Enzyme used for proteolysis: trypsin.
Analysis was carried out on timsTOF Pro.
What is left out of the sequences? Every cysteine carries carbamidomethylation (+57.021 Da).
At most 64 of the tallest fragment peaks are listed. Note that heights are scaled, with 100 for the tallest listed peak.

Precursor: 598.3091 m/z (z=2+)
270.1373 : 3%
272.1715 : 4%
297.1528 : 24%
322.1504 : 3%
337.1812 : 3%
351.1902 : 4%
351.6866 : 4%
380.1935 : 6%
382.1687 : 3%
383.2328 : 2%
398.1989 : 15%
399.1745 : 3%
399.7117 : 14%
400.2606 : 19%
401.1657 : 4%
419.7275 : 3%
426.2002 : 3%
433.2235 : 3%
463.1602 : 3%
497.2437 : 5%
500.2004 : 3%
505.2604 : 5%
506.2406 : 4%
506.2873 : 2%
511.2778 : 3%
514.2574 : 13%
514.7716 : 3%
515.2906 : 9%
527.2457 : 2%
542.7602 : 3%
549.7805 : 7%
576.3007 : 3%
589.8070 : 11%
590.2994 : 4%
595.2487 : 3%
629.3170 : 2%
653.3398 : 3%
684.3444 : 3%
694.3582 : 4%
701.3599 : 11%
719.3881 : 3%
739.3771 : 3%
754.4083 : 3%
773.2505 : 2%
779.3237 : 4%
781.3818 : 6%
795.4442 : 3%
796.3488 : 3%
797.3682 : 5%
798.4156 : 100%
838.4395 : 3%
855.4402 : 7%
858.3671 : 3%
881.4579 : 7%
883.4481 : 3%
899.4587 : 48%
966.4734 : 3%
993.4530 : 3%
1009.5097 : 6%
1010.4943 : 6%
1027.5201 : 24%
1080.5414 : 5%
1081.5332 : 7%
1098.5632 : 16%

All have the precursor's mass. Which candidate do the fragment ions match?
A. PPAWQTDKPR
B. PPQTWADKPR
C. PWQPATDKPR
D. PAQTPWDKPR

Choice D, PAQTPWDKPR. Ion types: b and y; matched: 6 for A, 6 for B, 6 for C and 14 for D.

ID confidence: very strong, 99%
Annotation: y2 272.17, y3 400.26, y4 515.29, y5 701.36, y5++ 351.19, y6 798.42, y6++ 399.71, y7 899.46, y8 1027.52, y8++ 514.26, y9 1098.56, y9++ 549.78, b3 297.15, b4 398.20, b7 796.35, y3-NH3 383.23, y5-NH3 684.34, y6-NH3 781.38, y7-H2O 881.46, y8-H2O 1009.51, y8-NH3 1010.49, y8-H2O++ 505.26, y9-H2O 1080.54, y9-NH3 1081.53, b4-H2O 380.19, b7-NH3 779.32, precursor-NH3++ 589.81